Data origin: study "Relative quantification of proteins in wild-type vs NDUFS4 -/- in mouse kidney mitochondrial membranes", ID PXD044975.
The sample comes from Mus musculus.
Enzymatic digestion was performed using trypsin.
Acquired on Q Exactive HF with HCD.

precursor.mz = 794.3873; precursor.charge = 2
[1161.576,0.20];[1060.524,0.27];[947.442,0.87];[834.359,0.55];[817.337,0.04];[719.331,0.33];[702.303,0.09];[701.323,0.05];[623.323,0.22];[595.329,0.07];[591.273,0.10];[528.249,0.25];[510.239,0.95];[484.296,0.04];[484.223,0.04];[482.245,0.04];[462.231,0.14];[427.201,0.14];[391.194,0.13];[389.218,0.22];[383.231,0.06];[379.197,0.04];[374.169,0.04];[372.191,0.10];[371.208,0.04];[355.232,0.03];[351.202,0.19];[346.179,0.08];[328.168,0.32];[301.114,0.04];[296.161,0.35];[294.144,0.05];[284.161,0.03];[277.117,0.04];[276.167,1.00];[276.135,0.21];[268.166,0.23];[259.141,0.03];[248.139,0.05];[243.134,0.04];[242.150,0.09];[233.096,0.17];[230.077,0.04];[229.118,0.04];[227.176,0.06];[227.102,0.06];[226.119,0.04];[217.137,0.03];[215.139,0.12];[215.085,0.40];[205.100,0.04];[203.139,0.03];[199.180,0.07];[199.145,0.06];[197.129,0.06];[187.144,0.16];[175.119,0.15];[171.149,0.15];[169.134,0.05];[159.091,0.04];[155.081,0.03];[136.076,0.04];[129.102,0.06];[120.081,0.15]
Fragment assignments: 175.119: y1; 276.167: y2; 391.194: y3; 462.231: y4; 591.273: y5; 719.331: y6; 834.359: y7; 947.442: y8; 1060.524: y9; 1161.576: y10; 296.161: b3; 427.201: b4; 528.249: b5; 259.141: y2-NH3; 374.169: y3-NH3; 701.323: y6-H2O; 702.303: y6-NH3; 817.337: y7-NH3; 510.239: b5-H2O; 623.323: b6-H2O; 155.081: a2; 268.166: a3; 187.144: int. TI-CO; 197.129: int. TI-H2O; 199.180: int. IL-CO; 205.100: int. MT-CO; 215.085: int. MT-H2O; 215.139: int. TI; 227.176: int. IL; 229.118: int. LD; 233.096: int. MT; 328.168: int. IMT-H2O; 346.179: int. IMT
Candidates:
#1 [Gln->pyro-Glu]-QAIMTILDQEADTR (0.99)
Modified residues: cyclisation to pyroglutamate on the N-terminus
Molecular formula: C66H110N18O25S
Mass error: -0.6 ppm
Bonds covered: 11 of 13
Protein: Meprin A subunit alpha (Mep1a, P28825)
Position in protein: 506-519
Protein's organism: Mus musculus
Measured neutral mass: 1586.760 Da